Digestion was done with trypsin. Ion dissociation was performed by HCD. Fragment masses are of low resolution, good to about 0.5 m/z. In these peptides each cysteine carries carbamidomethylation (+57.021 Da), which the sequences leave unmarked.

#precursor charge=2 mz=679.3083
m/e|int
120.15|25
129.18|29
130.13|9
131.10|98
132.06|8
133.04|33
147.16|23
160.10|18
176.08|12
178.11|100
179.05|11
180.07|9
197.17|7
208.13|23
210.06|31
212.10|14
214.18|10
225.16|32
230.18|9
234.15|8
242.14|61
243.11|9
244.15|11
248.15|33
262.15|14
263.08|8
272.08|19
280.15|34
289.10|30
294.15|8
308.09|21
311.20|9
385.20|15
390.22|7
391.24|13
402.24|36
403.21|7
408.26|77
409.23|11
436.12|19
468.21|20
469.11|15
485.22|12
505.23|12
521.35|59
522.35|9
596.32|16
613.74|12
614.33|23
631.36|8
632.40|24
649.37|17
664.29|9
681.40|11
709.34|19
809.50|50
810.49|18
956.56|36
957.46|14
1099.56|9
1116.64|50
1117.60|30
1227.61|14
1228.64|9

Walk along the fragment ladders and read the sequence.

A neutral mass of 1356.602 Da follows from the precursor at m/z 679.3083 with charge 2+.

y-ion ladder, read starting at the C-terminus, from H2O plus a proton (19.018):
y1 147.16: +128.14 = K/Q
y2 248.15: +100.99 = T
y3 408.26: +160.11 = C(+57.02)
y4 521.35: +113.09 = L/I
y5 649.37: +128.02 = K/Q
y6 809.50: +160.13 = C(+57.02)
y7 956.56: +147.06 = F
y8 1116.64: +160.08 = C(+57.02)
Difference between MH+ and the last y ion: 240.97 = a gap consistent with K/Q + L/I

Reading from the N-terminal end, the b series starts at a proton (1.007):
b2 242.14: +241.13 = a gap consistent with K/Q + L/I
b3 402.24: +160.10 = C(+57.02)
b5 709.34: +307.10 = a gap consistent with C(+57.02) + F, or C(+57.02) + M(+15.99)

Putting the steps together: <241.13>CFC(K/Q)LCT(K/Q). This is not a full sequence. Any L could be I.

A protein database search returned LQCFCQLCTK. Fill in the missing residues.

241.13 Da is LQ, whose residues add up to 241.143.
The peptide's calculated mass is 1356.599 Da.

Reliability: secure
Fragment assignments: 408.26 = y3 | 242.14 = b2 | 521.35 = y4 | 809.50 = y6 | 1116.64 = y8 | 402.24 = b3 | 956.56 = y7 | 248.15 = y2 | 225.16 = b2-NH3 | 1117.60 = y8 iso1 | 129.18 = y1-H2O | 120.15 = F immonium | 632.40 = y5-NH3 | 147.16 = y1 | 709.34 = b5 | 810.49 = y6 iso1 | 649.37 = y5 | 385.20 = b3-NH3 | 1227.61 = y9-NH3 | 957.46 = y7 iso1 | 391.24 = y3-NH3 | 409.23 = y3 iso1 | 214.18 = a2 | 522.35 = y4 iso1 | 1099.56 = y8-NH3 | 230.18 = y2-H2O | 1228.64 = y9-NH3 iso1 | 631.36 = y5-H2O | 403.21 = b3 iso1 | 390.22 = y3-H2O